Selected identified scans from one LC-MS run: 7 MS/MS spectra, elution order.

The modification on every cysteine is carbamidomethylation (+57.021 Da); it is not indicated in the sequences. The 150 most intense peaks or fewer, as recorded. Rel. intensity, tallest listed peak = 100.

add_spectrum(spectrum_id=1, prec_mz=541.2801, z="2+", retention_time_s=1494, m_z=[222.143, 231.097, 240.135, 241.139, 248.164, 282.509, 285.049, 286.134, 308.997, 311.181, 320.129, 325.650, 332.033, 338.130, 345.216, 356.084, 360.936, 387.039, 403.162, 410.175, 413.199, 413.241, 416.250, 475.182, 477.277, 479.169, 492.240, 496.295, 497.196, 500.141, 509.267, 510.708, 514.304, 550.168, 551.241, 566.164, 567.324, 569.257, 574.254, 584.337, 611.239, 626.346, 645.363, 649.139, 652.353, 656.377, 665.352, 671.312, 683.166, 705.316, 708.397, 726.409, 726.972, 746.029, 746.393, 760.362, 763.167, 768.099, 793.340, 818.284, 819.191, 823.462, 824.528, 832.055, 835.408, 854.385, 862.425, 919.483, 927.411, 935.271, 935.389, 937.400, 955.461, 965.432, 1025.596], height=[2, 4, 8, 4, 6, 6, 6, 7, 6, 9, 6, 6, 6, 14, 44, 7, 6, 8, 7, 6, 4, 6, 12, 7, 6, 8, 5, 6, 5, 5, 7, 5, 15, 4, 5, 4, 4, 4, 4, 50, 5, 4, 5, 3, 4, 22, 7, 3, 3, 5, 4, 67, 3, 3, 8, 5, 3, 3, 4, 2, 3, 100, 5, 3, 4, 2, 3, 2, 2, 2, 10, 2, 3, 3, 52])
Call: EEPAAAPAPTK - 99%
Ion assignments: 248.164: y2+, 345.216: y3+, 416.250: y4+, 584.337: y6+, 726.409: y8+, 823.462: y9+, 569.257: b6+, 567.324: y6-NH3+, 708.397: y8-H2O+, 338.130: b3-H2O+, 551.241: b6-H2O+, 231.097: a2+, 240.135: int PAA

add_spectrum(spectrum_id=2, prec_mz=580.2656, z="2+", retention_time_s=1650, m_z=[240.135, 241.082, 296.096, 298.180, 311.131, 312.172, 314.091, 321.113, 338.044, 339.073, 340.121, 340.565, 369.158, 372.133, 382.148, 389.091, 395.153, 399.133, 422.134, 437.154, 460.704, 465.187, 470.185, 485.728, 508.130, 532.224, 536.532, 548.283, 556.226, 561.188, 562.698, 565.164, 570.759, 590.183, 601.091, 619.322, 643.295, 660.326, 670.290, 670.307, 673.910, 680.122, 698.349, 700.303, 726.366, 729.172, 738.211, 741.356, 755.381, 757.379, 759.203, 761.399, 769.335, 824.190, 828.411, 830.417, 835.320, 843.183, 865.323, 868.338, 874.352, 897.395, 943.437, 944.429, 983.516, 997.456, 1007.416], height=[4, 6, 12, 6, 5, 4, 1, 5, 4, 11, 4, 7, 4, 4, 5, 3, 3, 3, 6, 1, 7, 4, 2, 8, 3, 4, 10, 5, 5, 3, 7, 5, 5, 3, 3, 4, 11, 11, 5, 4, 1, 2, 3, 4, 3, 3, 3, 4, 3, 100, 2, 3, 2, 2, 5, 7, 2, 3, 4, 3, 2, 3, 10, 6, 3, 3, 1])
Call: ESDAPNEELR - 90%
Ion assignments: 660.326: y5+, 757.379: y6+, 828.411: y7+, 943.437: y8+, 643.295: y5-NH3+, 470.185: int PNEE

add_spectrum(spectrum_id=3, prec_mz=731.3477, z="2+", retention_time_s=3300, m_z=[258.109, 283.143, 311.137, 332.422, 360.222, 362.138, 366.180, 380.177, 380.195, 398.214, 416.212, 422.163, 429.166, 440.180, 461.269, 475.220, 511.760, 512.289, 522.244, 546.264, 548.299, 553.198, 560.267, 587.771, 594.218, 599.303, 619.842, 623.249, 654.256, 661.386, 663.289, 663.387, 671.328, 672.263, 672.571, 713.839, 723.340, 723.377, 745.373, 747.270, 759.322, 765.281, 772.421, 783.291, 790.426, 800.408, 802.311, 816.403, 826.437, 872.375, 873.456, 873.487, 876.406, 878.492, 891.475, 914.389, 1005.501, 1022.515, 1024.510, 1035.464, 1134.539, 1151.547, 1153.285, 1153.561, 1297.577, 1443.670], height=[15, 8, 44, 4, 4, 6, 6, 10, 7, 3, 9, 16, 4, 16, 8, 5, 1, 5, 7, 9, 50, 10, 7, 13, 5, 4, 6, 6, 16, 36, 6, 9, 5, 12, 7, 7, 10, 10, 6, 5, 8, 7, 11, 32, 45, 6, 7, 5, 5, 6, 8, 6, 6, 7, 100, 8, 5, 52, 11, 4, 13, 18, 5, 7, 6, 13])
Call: [Gln->pyro-Glu]-QAGAEMTELSTNVK - 99%
Ion assignments: 360.222: y3+, 461.269: y4+, 548.299: y5+, 661.386: y6+, 790.426: y7+, 891.475: y8+, 1022.515: y9+, 511.760: y9++, 1151.547: y10+, 311.137: b4+, 440.180: b5+, 672.263: b7+, 914.389: b9+, 772.421: y7-H2O+, 873.456: y8-H2O+, 1134.539: y10-NH3+, 422.163: b5-H2O+, 553.198: b6-H2O+, 654.256: b7-H2O+, 783.291: b8-H2O+, 1297.577: b13-H2O+, 258.109: int GAE, 362.138: int EMT, 416.212: int LSTN, 475.220: int MTEL

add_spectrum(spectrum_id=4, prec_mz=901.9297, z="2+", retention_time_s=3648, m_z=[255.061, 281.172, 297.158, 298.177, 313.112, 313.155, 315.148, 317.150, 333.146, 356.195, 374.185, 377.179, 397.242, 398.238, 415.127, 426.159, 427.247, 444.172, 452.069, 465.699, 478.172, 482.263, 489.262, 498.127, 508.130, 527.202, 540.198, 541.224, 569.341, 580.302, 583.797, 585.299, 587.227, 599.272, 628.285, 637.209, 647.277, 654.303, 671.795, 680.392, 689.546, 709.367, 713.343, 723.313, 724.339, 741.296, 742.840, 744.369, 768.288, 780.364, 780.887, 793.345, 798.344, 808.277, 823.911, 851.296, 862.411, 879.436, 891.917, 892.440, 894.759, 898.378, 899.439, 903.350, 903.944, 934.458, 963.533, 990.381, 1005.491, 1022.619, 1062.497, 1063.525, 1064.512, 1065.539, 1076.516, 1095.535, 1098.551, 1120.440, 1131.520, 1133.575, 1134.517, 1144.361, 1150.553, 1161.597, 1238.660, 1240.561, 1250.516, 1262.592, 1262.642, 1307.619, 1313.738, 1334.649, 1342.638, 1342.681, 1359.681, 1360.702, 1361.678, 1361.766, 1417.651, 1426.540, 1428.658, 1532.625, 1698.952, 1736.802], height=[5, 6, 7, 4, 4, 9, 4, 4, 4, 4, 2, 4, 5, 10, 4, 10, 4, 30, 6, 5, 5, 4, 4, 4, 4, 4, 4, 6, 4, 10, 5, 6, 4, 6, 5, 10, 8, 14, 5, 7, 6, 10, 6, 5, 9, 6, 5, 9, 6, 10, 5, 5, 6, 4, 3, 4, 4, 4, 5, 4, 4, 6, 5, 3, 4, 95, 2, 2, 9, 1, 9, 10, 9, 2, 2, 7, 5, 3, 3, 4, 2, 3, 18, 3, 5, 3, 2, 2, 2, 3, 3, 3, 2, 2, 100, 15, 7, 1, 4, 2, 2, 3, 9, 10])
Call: [Acetyl]-ADSQPLSGAPEGAEYLR - 90%
Ion assignments: 580.302: y4+, 934.458: y8+, 1005.491: y9+, 1062.497: y10+, 1262.642: y12+, 1359.681: y13+, 744.369: y14++, 444.172: b4+, 541.224: b5+, 654.303: b6+, 798.344: b8+, 1131.520: y11-H2O+, 1342.638: y13-NH3+, 426.159: b4-H2O+, 723.313: b7-H2O+, 780.364: b8-H2O+, 1134.517: b12-H2O+

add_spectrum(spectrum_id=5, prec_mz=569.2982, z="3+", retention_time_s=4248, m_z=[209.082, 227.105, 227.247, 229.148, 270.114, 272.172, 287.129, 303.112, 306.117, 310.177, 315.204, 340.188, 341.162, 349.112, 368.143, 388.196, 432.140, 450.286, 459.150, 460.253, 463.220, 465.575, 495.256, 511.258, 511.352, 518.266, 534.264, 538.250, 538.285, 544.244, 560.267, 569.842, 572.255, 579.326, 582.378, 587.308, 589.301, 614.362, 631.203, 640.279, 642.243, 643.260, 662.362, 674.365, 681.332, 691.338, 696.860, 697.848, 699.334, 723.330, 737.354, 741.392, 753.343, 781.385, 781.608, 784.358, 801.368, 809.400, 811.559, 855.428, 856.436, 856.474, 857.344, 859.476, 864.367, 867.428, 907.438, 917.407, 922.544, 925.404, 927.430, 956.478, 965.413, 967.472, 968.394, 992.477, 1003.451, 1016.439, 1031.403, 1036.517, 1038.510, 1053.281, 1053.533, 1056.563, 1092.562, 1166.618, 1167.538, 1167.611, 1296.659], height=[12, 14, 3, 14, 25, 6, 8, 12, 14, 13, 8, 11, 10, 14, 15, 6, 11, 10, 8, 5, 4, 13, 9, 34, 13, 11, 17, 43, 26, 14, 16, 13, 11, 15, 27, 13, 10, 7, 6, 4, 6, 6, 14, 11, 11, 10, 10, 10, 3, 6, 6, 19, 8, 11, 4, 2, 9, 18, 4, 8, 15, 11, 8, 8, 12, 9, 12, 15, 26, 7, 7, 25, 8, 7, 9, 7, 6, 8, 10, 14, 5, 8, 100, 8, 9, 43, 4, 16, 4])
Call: EAIPELPTFEEFRK - 99%
Ion assignments: 450.286: y3+, 579.326: y4+, 855.428: y6+, 956.478: y7+, 1053.533: y8+, 1166.618: y9+, 696.860: y11++, 691.338: y5-NH3+, 1036.517: y8-NH3+, 518.266: y8-H2O++, 340.188: int IPE, 538.285: int PELPT, 1167.611: y9+ isotope

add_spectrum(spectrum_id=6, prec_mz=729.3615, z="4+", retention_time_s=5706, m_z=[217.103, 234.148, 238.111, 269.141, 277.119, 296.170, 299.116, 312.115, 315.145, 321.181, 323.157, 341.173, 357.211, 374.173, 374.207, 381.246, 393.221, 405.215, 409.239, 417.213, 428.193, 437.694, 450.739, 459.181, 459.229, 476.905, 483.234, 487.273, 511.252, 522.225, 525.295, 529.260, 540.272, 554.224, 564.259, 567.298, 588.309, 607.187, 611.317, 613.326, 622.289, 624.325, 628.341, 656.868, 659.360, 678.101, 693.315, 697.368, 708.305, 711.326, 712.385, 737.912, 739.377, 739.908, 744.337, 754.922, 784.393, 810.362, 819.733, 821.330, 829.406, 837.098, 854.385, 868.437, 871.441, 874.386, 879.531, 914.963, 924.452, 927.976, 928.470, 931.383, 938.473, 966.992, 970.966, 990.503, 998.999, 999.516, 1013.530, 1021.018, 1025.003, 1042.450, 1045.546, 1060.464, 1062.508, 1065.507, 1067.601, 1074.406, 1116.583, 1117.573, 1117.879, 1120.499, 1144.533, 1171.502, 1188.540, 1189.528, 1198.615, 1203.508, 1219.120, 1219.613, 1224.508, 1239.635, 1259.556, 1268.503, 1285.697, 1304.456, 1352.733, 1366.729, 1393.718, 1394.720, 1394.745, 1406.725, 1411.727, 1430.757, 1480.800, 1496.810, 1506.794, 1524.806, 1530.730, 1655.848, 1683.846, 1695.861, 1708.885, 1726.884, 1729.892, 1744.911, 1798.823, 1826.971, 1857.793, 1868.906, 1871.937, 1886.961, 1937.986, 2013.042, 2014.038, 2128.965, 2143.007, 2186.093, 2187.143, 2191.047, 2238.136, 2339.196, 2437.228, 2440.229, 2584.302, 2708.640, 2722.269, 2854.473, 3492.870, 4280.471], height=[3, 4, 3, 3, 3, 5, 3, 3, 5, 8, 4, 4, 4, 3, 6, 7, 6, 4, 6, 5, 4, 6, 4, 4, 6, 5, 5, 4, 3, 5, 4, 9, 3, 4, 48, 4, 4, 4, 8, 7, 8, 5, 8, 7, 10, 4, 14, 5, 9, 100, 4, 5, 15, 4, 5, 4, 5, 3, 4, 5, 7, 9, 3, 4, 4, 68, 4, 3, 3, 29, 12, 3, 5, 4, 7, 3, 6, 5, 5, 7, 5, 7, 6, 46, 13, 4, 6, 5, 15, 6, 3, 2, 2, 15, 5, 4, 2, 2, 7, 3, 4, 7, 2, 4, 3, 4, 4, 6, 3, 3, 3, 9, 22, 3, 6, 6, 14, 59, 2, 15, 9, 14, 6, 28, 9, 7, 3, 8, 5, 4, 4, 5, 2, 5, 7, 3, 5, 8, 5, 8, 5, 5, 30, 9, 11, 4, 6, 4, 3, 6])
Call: ATGDIATVHHLPPTLMAQWYFGDASSK - 99%
Ion assignments: 234.148: y2+, 321.181: y3+, 564.259: y6+, 711.326: y7+, 874.386: y8+, 437.694: y8++, 1060.464: y9+, 1188.540: y10+, 1259.556: y11+, 1798.823: y16+, 1025.003: y18++, 819.733: y22+++, 529.260: b6+, 1116.583: b11+, 405.215: b12+++, 1411.727: b14+, 1524.806: b15+, 1655.848: b16+, 1726.884: b17+, 927.976: b18++, 1021.018: b19++, 784.393: b21+++, 374.207: y4-H2O+, 693.315: y7-H2O+, 1042.450: y9-H2O+, 522.225: y9-NH3++, 1171.502: y10-NH3+, 511.252: b6-H2O+, 1393.718: b14-H2O+, 697.368: b14-H2O++, 1506.794: b15-H2O+, 1708.885: b17-H2O+, 2186.093: b20-H2O+, 1496.810: a15+, 315.145: int QW, 417.213: int TLMA, 487.273: int VHHL, 611.317: int PPTLMA, 928.470: b18++ isotope, 1394.720: b14-H2O+ isotope

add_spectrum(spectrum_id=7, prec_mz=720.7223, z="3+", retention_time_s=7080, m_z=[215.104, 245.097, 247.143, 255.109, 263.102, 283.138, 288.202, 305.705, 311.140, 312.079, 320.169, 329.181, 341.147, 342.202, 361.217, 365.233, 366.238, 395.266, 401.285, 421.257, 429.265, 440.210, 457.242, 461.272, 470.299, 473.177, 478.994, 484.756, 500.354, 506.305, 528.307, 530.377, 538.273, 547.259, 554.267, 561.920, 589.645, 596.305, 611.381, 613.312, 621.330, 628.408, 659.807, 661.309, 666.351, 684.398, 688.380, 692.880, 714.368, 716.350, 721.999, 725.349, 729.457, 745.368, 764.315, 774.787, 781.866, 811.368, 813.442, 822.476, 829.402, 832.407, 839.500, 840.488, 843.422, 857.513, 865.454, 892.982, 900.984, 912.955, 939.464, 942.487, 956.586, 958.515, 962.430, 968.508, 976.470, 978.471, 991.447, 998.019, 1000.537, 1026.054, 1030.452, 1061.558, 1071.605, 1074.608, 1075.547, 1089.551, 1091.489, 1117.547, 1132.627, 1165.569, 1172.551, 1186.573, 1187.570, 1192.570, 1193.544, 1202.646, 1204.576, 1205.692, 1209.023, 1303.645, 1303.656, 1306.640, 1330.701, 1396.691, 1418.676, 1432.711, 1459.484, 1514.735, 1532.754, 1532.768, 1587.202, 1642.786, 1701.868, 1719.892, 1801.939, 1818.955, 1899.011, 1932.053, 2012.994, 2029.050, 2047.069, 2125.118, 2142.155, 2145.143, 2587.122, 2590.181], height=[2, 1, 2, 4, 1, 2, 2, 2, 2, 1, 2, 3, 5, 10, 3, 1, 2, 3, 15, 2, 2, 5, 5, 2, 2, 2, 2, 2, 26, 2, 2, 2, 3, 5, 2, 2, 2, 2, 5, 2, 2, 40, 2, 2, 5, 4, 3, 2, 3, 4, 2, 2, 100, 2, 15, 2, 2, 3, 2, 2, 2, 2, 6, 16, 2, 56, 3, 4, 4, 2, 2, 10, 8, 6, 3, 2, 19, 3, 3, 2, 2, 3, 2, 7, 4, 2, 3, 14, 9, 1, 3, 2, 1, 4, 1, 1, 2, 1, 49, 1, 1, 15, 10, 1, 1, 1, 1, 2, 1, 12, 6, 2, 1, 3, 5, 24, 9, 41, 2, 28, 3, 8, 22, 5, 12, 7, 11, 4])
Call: LDLVSREEFDVQTQVLLR - 90%
Ion assignments: 288.202: y2+, 401.285: y3+, 500.354: y4+, 628.408: y5+, 729.457: y6+, 365.233: y6++, 857.513: y7+, 429.265: y7++, 956.586: y8+, 1071.605: y9+, 1719.892: y14+, 1818.955: y15+, 1932.053: y16+, 2047.069: y17+, 342.202: b3+, 528.307: b5+, 684.398: b6+, 813.442: b7+, 942.487: b8+, 1089.551: b9+, 1204.576: b10+, 1303.656: b11+, 716.350: b12++, 1532.754: b13+, 611.381: y5-NH3+, 839.500: y7-H2O+, 840.488: y7-NH3+, 1330.701: y11-NH3+, 1701.868: y14-H2O+, 1801.939: y15-NH3+, 900.984: y15-H2O++, 2029.050: y17-H2O+, 1186.573: b10-H2O+, 1514.735: b13-H2O+, 1642.786: b14-H2O+, 1061.558: a9+, 215.104: int DV, 263.102: int FD, 329.181: int VQT, 457.242: int VQTQ, 1187.570: b10-H2O+ isotope

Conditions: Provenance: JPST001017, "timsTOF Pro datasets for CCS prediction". The sample is from Escherichia coli. Tryptic digest of Escherichia coli proteins was fractionated by strong cation exchange (SCX) StageTips and measured on a trapped ion mobility instrument. The data serve to test a model that predicts peptide collision cross section (CCS) values. Conditions of this sample: run type: fraction series; extract: tryptic digest, SCX StageTip fractionation; fraction: SCX fraction 2. The digestion used trypsin. The experiment used timsTOF Pro as its mass spectrometer.